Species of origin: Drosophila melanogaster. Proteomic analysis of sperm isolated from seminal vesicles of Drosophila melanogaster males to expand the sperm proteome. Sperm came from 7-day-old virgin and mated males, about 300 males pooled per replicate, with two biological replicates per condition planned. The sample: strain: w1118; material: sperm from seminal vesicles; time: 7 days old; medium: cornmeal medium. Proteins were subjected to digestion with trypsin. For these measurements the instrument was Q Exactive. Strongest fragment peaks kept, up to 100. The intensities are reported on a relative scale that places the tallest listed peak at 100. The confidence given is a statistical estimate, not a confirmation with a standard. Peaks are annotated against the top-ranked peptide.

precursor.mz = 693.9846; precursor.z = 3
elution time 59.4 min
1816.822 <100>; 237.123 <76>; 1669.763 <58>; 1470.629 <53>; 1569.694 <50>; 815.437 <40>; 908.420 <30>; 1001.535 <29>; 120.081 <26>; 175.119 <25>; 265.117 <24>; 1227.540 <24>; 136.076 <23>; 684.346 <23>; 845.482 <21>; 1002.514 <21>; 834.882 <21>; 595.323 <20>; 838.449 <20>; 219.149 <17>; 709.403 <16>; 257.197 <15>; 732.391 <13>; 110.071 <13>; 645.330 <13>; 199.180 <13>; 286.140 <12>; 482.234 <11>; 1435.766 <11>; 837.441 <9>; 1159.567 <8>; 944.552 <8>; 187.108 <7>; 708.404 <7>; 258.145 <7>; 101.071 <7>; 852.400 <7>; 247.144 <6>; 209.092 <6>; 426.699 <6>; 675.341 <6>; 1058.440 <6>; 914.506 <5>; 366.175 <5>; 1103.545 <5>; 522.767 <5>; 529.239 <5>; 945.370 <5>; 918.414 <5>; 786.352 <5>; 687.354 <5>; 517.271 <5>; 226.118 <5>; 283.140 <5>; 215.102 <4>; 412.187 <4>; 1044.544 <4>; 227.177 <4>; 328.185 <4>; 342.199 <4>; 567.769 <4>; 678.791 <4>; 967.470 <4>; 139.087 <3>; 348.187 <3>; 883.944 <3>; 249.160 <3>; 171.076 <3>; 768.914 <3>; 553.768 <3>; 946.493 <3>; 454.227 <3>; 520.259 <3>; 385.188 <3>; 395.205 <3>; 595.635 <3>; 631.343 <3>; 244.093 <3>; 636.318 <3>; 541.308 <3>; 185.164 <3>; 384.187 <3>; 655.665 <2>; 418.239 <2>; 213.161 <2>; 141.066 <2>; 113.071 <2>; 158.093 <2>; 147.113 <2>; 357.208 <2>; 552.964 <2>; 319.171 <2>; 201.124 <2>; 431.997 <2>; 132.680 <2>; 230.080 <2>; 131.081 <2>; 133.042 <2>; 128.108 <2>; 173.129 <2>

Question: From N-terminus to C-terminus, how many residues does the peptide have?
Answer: It has 16 residues.

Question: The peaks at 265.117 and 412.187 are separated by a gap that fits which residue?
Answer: Measured gap 147.070 versus residue mass 147.068: a match to phenylalanine (F).

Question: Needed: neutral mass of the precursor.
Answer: The expression (m/z − 1.00728) × 3 evaluates to 2078.932 Da.

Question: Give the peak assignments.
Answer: 237.123 is a2 | 1470.629 is y11 | 1569.694 is y12 | 908.420 is y14++ | 120.081 is immonium F | 175.119 is y1 | 265.117 is b2 | 1227.540 is y9 | 136.076 is immonium Y | 834.882 is y13++ | 852.400 is y6 | 426.699 is y6++ | 412.187 is b3 | 678.791 is y10++ | 384.187 is a3 | 158.093 is y1-NH3

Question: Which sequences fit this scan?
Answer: TYFVVNEPYDNEYRDR (99%)
Apparently also in the isolation window: GDIVSVGLQGGEVR (2+), giving 286.140 is b3 | 517.271 is y5 | 645.330 is y6 | 815.437 is y8 | 914.506 is y9 | 1001.535 is y10